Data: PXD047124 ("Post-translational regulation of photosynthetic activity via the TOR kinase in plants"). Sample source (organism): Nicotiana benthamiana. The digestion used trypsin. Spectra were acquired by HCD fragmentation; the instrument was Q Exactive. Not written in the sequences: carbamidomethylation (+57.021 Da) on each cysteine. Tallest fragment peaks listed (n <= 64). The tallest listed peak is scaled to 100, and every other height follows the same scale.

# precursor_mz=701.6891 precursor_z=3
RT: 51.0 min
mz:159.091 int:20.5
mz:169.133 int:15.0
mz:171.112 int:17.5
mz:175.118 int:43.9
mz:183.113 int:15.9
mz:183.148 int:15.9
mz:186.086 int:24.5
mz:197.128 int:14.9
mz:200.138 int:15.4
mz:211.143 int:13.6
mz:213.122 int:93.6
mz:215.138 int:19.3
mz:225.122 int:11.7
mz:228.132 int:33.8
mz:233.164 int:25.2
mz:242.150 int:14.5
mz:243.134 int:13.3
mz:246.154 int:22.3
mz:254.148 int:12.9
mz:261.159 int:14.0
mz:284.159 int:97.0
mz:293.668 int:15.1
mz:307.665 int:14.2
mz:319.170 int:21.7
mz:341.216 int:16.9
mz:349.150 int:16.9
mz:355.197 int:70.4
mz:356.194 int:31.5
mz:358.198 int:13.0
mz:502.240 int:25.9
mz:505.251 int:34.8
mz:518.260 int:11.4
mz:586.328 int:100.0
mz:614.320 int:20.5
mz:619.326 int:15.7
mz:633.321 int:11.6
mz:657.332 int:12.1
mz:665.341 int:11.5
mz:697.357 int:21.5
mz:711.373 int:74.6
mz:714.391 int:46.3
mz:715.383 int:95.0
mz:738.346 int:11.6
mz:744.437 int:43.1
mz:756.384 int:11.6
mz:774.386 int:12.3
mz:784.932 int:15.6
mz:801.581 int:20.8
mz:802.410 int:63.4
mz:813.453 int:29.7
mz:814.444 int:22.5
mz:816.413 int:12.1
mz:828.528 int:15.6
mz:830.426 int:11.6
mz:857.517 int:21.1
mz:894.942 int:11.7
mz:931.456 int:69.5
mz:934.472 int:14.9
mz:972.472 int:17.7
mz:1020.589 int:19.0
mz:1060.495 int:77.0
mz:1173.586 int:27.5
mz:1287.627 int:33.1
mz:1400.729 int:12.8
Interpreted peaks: 175.12 is y1 +R, 319.17 is y3 +GS, 505.25 is y4 +W, 715.38 is y6 +PL, 358.20 is y6²⁺, 802.41 is y7 +S, 931.46 is y8 +E, 1060.50 is y9 +E, 1173.59 is y10 +L, 1287.63 is y11 +N, 1400.73 is y12 +L, 213.12 is b2 +(+42.01)-AV, 284.16 is b3 +A, 355.20 is b4 +A, 518.26 is b5 +Y, 816.41 is b8 +GQL, 756.38 is y13-NH3²⁺, 171.11 is internal VA, 183.15 is internal PL-CO, 186.09 is internal GQ, 200.14 is internal LN-CO, 211.14 is internal PL, 215.14 is internal LE-CO, 225.12 is internal LE-H2O, 228.13 is internal LN, 242.15 is internal QL, 243.13 is internal LE, 341.22 is internal LNL, 349.15 is internal YGQ, 356.19 is internal QLN, 159.09 is Imm-W
Assignment: (+42.01)-AVAAYGQLNLEESPLWGSR
How sure: very high
Modified residues: acetylation on the N-terminus | Calculated monoisotopic mass: 2102.0433 Da | Precursor mass error: +1.0 ppm | Matched intensity: 58% | Backbone bonds with an ion: 14 of 18 | Observed mass: 2102.045 Da